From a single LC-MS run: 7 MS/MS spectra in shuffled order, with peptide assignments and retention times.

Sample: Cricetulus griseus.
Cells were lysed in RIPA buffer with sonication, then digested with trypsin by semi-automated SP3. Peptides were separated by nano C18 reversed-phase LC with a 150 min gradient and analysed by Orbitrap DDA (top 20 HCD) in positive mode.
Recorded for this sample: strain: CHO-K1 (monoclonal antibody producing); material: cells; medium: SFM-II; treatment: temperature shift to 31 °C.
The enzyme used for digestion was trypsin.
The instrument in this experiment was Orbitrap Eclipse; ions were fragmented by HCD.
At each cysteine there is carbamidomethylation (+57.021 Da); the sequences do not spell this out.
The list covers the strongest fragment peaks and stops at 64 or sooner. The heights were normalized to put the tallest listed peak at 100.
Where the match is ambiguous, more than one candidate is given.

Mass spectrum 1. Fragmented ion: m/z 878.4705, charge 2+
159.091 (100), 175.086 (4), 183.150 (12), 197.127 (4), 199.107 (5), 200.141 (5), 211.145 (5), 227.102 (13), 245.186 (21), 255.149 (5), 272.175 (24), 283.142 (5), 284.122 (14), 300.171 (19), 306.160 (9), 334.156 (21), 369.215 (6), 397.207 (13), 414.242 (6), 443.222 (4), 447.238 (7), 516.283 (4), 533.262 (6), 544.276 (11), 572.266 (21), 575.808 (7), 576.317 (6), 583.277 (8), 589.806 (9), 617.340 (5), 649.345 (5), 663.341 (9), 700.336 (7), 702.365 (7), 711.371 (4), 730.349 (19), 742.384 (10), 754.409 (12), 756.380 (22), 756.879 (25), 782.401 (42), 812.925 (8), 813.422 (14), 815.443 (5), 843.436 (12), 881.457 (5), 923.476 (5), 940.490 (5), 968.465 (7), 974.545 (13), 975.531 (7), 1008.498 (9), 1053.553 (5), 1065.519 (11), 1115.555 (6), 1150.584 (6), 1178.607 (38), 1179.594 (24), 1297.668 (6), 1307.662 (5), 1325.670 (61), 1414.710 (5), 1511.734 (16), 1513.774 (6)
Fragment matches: 245.186 (y2+ +LL) | 200.141 (b2+ +AK) | 443.222 (b5+ +GGE) | 572.266 (b6+ +E) | 782.401 (b8+ +PL) | 1008.498 (b10+ +PE) | 1065.519 (b11+ +G) | 533.262 (b11++) | 1178.607 (b12+ +L) | 589.806 (b12++) | 1325.670 (b13+ +F) | 663.341 (b13++) | 1511.734 (b14+ +W) | 756.380 (b14++) | 812.925 (b15++ +L) | 1307.662 (b13-H2O+) | 754.409 (a8+) | 1297.668 (a13+) | 183.150 (int(PL-CO)) | 199.107 (int(EP-CO)) | 211.145 (int(PL)) | 227.102 (int(EP)) | 272.175 (int(WL-CO)) | 284.122 (int(PEG)) | 300.171 (int(WL)) | 306.160 (int(FW-CO)) | 334.156 (int(FW)) | 397.207 (int(LPEG)) | 447.238 (int(LFW)) | 544.276 (int(PEGLF)) | 159.091 (imm. W) | 756.879 (b14++ iso1) | 813.422 (b15++ iso1)
Top candidate: AKGGEEPLPEGLFWLL, near certain
Elution time: 136.6 minutes

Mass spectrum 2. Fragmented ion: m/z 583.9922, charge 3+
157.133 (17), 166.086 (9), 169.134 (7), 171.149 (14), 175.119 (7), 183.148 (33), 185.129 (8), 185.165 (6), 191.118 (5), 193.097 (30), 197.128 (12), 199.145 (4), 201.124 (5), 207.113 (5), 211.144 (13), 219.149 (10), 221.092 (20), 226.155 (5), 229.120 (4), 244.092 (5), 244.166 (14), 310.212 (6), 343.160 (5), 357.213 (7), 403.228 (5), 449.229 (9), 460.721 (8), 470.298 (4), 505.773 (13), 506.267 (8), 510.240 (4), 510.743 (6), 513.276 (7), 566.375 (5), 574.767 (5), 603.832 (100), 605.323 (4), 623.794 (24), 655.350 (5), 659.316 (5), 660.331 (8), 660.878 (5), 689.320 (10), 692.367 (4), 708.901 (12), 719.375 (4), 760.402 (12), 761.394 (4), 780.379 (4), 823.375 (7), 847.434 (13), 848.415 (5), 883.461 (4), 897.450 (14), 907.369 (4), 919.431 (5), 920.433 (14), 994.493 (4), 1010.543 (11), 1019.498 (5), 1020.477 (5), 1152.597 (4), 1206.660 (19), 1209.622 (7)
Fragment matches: 175.119 (y1+ +R) | 760.402 (y6+) | 897.450 (y7+ +H) | 449.229 (y7++) | 1010.543 (y8+ +I) | 505.773 (y8++) | 1206.660 (y10+ +PV) | 603.832 (y10++) | 708.901 (y12++ +PI) | 221.092 (b2+ +GY) | 193.097 (a2+) | 310.212 (int(IPV))
Top candidate: GYIPIPVIHEQNITR, near certain
Elution time: 81.9 minutes

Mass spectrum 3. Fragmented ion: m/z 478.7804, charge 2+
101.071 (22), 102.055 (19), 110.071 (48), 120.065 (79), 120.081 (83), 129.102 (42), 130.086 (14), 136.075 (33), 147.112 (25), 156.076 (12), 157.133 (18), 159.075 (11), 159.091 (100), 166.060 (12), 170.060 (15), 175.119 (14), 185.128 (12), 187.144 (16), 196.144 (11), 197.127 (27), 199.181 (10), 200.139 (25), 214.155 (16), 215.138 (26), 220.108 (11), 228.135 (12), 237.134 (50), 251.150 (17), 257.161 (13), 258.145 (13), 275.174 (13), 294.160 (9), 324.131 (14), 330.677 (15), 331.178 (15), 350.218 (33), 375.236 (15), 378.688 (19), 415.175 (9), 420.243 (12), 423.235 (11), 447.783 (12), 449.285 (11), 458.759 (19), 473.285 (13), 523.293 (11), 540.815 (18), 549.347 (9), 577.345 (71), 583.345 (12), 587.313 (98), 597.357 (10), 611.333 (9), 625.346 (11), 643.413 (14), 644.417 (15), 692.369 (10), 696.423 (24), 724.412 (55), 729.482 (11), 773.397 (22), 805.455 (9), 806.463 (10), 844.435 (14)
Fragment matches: 120.065 (y1+ +T) | 237.134 (b2+ +VH) | 350.218 (b3+ +I) | 449.285 (b4+ +V) | 577.345 (b6+ +GA) | 724.412 (b7+ +F) | 102.055 (y1-H2O+) | 215.138 (y2-H2O+) | 420.243 (y8-H2O++) | 549.347 (a6+) | 696.423 (a7+) | 228.135 (int(VGA)) | 110.071 (imm. H) | 120.081 (imm. F)
Top candidate: VHIVGAFLT, near certain
Elution time: 82.4 minutes

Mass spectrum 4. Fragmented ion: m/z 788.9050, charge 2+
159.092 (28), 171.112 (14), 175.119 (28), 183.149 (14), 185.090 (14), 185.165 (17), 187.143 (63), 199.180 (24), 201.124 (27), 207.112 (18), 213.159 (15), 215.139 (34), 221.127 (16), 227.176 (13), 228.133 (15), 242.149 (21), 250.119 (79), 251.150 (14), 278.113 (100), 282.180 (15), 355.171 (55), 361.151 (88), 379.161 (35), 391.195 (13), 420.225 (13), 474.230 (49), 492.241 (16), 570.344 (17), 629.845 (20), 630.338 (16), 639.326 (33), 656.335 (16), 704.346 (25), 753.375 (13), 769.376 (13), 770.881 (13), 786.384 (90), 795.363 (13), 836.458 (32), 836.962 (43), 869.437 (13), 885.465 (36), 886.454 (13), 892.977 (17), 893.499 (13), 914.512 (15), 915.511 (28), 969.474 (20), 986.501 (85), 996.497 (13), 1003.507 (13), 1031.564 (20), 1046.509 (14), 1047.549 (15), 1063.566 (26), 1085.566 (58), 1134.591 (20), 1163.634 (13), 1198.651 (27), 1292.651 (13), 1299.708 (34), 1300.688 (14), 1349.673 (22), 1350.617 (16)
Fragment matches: 355.171 (y3+ +HQA) | 639.326 (y6+ +GNL) | 786.384 (y7+ +F) | 885.465 (y8+ +V) | 986.501 (y9+ +T) | 1085.566 (y10+ +V) | 1198.651 (y11+ +L) | 1299.708 (y12+ +T) | 278.113 (b2+ +NY) | 379.161 (b3+ +T) | 492.241 (b4+ +L) | 969.474 (y9-NH3+) | 361.151 (b3-H2O+) | 474.230 (b4-H2O+) | 250.119 (a2+) | 185.165 (int(LV-CO)) | 187.143 (int(TL-CO)) | 201.124 (int(VT)) | 213.159 (int(LV)) | 215.139 (int(TL)) | 228.133 (int(NL)) | 251.150 (int(LH))
Top candidate: NYTLVTVFGNLHQA, near certain
Elution time: 104.1 minutes

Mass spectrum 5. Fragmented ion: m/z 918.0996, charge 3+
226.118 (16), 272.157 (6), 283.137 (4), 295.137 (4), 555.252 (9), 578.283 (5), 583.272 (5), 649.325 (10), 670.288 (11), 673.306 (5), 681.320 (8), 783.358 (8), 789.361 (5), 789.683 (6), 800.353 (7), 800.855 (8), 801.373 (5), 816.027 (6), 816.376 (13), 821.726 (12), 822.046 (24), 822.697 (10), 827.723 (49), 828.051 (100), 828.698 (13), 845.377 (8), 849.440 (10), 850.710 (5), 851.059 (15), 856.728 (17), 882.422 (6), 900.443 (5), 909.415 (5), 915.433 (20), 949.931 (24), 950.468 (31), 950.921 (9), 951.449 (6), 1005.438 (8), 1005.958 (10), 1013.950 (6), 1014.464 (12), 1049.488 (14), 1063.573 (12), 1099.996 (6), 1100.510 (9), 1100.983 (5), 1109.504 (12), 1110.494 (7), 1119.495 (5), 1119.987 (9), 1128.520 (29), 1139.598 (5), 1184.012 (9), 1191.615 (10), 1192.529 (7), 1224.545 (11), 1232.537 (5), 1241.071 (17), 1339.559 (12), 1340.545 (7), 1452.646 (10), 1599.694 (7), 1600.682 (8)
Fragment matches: 681.320 (y5+) | 915.433 (y7+ +SF) | 1109.504 (y9+ +GH) | 555.252 (y9++) | 1224.545 (y10+ +D) | 1339.559 (y11+ +D) | 670.288 (y11++) | 1452.646 (y12+ +L) | 1599.694 (y13+ +F) | 800.353 (y13++) | 949.931 (y16++ +GEL) | 1013.950 (y17++ +Q) | 1049.488 (y18++ +A) | 1099.996 (y19++ +T) | 1128.520 (y20++ +G) | 1192.529 (y21++ +Q) | 1241.071 (y22++ +P) | 856.728 (y23+++ +S) | 272.157 (b3+ +ALS) | 1005.438 (y17-NH3++) | 1119.495 (y20-H2O++) | 1119.987 (y20-NH3++) | 1184.012 (y21-NH3++) | 1232.537 (y22-NH3++) | 283.137 (int(PQG)) | 800.855 (y13++ iso1)
Top candidate: ALSPQGTAQGELFLDDGHSFNYQTR, near certain
Elution time: 87.6 minutes

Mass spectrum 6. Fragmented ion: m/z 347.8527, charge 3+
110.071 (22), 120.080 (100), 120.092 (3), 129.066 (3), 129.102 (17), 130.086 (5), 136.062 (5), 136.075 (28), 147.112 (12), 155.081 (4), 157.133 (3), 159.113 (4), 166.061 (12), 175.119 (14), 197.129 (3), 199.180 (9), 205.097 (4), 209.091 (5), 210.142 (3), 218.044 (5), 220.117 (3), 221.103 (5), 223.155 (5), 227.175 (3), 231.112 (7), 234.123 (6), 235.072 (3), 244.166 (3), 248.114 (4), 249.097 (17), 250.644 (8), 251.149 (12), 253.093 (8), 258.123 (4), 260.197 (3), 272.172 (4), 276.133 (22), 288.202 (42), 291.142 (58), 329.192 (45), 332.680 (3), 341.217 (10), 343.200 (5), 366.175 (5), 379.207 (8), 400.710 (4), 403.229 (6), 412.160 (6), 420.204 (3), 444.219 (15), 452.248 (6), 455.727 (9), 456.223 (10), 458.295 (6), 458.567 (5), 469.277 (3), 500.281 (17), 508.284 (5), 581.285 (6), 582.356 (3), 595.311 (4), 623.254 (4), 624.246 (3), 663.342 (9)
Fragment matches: 175.119 (y1+ +R) | 288.202 (y2+ +I) | 403.229 (y3+ +D) | 500.281 (y4+ +P) | 250.644 (y4++) | 663.342 (y5+ +Y) | 400.710 (y6++ +H) | 379.207 (b3+ +IQH) | 455.727 (y7-H2O++) | 456.223 (y7-NH3++) | 110.071 (imm. H) | 136.075 (imm. Y)
Top candidate: IQHYPDIR, near certain
Elution time: 35.8 minutes

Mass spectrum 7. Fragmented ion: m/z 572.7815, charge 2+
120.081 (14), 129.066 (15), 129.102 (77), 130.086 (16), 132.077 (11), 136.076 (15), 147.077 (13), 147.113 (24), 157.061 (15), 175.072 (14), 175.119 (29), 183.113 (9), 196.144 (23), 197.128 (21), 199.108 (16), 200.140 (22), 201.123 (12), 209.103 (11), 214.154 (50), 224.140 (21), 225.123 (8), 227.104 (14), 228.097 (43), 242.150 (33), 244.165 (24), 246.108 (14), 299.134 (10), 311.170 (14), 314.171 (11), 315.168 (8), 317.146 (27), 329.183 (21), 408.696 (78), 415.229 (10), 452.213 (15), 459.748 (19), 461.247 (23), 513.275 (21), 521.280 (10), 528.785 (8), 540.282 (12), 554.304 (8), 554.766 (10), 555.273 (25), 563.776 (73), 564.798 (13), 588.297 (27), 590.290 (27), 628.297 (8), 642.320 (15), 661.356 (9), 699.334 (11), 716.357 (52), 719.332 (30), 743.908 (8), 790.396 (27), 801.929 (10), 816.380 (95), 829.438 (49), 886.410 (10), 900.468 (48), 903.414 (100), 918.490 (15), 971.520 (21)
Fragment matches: 175.119 (y1+ +R) | 461.247 (y4+ +SQA) | 590.290 (y5+ +E) | 719.332 (y6+ +E) | 816.380 (y7+ +P) | 408.696 (y7++) | 903.414 (y8+ +S) | 452.213 (y8++) | 242.150 (b2+ +QL) | 329.183 (b3+ +S) | 555.273 (b5+ +PE) | 224.140 (b2-H2O+) | 225.123 (b2-NH3+) | 311.170 (b3-H2O+) | 214.154 (a2+) | 563.776 (precursor-H2O++) | 183.113 (int(LS-H2O)) | 199.108 (int(PE-CO)) | 201.123 (int(LS)) | 227.104 (int(PE))
Top candidate: QLSPEESQAR, near certain
Elution time: 27.2 minutes